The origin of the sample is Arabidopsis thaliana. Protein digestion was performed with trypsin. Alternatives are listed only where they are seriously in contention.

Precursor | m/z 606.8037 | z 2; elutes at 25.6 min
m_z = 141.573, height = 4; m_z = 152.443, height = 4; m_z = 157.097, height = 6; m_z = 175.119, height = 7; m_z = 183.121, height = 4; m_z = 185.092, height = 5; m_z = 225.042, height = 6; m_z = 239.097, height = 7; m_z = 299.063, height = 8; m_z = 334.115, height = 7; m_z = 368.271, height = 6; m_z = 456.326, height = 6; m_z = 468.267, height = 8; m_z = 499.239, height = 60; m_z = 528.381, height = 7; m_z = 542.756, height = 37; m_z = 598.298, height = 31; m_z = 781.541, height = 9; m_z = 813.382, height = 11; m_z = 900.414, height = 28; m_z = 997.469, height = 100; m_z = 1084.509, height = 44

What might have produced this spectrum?
KSPSSEEGVHR, almost certain

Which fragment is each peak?
175.119	y1
468.267	y4
813.382	y7
900.414	y8
997.469	y9
499.239	y9++
1084.509	y10
542.756	y10++
157.097	GV internal
185.092	SP internal